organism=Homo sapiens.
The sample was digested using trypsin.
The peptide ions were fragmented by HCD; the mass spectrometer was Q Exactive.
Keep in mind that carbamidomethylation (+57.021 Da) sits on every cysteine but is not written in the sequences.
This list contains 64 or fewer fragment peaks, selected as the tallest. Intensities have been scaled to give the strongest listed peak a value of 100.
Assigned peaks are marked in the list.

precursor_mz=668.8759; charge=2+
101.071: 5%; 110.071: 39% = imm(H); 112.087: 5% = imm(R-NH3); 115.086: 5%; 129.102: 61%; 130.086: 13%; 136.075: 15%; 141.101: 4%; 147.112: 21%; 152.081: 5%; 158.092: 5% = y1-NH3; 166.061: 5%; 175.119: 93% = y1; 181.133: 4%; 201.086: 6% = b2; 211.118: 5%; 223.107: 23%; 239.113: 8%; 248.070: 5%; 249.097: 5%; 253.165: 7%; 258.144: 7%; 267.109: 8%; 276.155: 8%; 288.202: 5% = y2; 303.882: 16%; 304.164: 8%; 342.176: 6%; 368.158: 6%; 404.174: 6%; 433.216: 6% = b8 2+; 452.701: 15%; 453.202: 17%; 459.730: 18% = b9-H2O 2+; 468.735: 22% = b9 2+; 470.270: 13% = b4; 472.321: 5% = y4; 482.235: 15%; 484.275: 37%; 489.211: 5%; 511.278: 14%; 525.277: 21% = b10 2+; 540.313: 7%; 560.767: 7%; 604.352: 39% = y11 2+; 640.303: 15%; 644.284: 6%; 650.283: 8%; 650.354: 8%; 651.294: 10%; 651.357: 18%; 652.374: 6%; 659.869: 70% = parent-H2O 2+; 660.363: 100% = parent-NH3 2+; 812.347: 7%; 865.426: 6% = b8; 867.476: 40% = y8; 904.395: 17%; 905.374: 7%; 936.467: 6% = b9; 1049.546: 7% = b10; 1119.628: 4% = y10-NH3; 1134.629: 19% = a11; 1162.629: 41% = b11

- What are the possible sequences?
  * EALRGNHSALLR, 0.99

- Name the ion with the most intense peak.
  The identity of the m/z 660.363 peak is parent-NH3 2+: the whole peptide after loss of ammonia.

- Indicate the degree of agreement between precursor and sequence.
  Theoretical m/z = 668.8758, thus error = +0.1 ppm.

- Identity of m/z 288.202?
  m/z 288.202 corresponds to y2, i.e. the last 2 residues (LR), charge 1+.